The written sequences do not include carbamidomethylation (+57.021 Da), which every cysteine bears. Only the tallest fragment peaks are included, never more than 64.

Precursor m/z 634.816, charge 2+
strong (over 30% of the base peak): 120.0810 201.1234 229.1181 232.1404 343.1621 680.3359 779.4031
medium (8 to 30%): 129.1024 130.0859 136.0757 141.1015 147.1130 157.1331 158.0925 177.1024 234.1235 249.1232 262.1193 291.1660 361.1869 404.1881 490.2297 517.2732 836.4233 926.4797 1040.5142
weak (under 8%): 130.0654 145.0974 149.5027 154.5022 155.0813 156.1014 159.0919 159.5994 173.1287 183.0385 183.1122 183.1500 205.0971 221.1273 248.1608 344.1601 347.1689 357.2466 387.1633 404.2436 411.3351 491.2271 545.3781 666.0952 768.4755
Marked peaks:
120.0810	imm. F
136.0757	imm. Y
158.0925	y1-NH3
201.1234	a2
229.1181	b2
232.1404	y2
234.1235	int(NF-CO)
262.1193	int(NF)
343.1621	b3
347.1689	y3
361.1869	int(NFV)
387.1633	y4-NH3
404.1881	y4
490.2297	b4
517.2732	y5
680.3359	y6
779.4031	y7
926.4797	y8
1040.5142	y9
Assignment: DINFVYIGDGR
Reliability: almost certain
Mods: none; Elemental formula: C57H85N15O18; Bonds covered: 8 of 10; Observed mass: 1267.617 Da; Order taken from the database: D1-I2, G10-R11

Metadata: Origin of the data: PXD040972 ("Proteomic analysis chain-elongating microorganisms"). Sample conditions: organism: Clostridium kluyveri-dominated enrichment culture; material: cell pellet; medium: mineral medium. Proteins were cut into peptides with trypsin. The mass spectrometer used was Q Exactive, with HCD as the fragmentation method.